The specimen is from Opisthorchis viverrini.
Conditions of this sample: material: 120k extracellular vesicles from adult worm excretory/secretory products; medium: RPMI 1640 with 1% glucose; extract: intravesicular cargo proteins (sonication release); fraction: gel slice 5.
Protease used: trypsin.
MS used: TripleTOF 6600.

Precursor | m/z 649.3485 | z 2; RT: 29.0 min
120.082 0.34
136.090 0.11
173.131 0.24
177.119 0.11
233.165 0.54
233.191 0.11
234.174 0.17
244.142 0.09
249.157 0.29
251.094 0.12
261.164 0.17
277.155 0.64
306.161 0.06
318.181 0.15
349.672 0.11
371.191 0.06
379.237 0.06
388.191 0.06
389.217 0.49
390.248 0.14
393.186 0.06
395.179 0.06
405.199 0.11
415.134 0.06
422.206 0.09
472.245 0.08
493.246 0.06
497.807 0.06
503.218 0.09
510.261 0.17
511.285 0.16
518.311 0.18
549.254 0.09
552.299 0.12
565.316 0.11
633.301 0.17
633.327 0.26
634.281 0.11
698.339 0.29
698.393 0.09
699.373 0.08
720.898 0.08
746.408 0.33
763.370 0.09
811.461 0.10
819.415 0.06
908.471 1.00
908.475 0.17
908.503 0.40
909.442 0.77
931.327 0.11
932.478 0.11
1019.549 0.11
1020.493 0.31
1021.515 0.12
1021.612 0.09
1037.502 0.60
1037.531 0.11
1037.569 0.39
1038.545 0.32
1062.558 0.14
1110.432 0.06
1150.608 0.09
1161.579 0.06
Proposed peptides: {"FLQYLDLSGNK": 0.90}
Mods: none; Molecular formula: C60H92N14O18; Theoretical neutral mass: 1296.6714 Da; Bonds covered: 9 of 10; Neutral mass: 1296.682 Da
Ion assignments:
120.082 0.34 imm. F
136.090 0.11 n/a
173.131 0.24 n/a
177.119 0.11 n/a
233.165 0.54 a2
233.191 0.11 n/a
234.174 0.17 n/a
244.142 0.09 n/a
249.157 0.29 n/a
251.094 0.12 n/a
261.164 0.17 b2
277.155 0.64 n/a
306.161 0.06 n/a
318.181 0.15 y3
349.672 0.11 n/a
371.191 0.06 n/a
379.237 0.06 n/a
388.191 0.06 y4-17
389.217 0.49 b3
390.248 0.14 n/a
393.186 0.06 n/a
395.179 0.06 n/a
405.199 0.11 y4
415.134 0.06 n/a
422.206 0.09 n/a
472.245 0.08 n/a
493.246 0.06 n/a
497.807 0.06 n/a
503.218 0.09 n/a
510.261 0.17 y9-18^2
511.285 0.16 n/a
518.311 0.18 y5
549.254 0.09 n/a
552.299 0.12 b4
565.316 0.11 n/a
633.301 0.17 n/a
633.327 0.26 y6
634.281 0.11 n/a
698.339 0.29 n/a
698.393 0.09 n/a
699.373 0.08 n/a
720.898 0.08 n/a
746.408 0.33 y7
763.370 0.09 b6-17
811.461 0.10 n/a
819.415 0.06 n/a
908.471 1.00 n/a
908.475 0.17 n/a
908.503 0.40 n/a
909.442 0.77 y8
931.327 0.11 n/a
932.478 0.11 n/a
1019.549 0.11 b9-18
1020.493 0.31 b9-17
1021.515 0.12 n/a
1021.612 0.09 n/a
1037.502 0.60 n/a
1037.531 0.11 b9
1037.569 0.39 n/a
1038.545 0.32 n/a
1062.558 0.14 n/a
1110.432 0.06 n/a
1150.608 0.09 y10
1161.579 0.06 n/a